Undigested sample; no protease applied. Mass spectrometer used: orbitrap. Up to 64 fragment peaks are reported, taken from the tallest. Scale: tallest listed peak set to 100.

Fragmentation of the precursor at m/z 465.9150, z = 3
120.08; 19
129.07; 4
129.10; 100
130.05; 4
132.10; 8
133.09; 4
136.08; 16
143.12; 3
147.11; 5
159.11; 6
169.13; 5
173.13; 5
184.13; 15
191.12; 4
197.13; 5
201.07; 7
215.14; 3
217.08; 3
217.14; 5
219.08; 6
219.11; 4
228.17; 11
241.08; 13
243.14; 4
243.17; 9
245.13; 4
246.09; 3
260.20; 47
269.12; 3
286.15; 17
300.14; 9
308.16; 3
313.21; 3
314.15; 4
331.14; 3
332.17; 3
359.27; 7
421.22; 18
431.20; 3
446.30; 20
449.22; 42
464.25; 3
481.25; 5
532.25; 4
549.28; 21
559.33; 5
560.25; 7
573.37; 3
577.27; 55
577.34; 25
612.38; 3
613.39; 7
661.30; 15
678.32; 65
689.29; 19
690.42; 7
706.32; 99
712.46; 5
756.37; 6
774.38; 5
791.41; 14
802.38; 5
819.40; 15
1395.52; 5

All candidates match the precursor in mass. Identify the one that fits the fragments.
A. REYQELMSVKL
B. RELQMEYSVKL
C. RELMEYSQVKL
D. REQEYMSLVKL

The answer is A, REYQELMSVKL. b and y ions that find a matching peak: 11 for A, 5 for B, 4 for C and 6 for D.

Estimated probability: 0.99
Annotation: y1 132.10; y2 260.20; y3 359.27; y4 446.30; y5 577.34; y6 690.42; b2 286.15; b3 449.22; b4 577.27; b5 706.32; b6 819.40; y2-NH3 243.17; y4-NH3^2+ 215.14; y5-H2O 559.33; b2-NH3 269.12; b3-H2O 431.20; b4-NH3 560.25; b5-NH3 689.29; b6-NH3 802.38; a3 421.22; a4 549.28; a5 678.32; a6 791.41; internal MS-H2O 201.07; internal LM-CO 217.14; internal MS 219.08; internal VK 228.17; internal EL 243.14; internal LM 245.13; internal LMS-H2O 314.15; internal LMS 332.17; immonium Y 136.08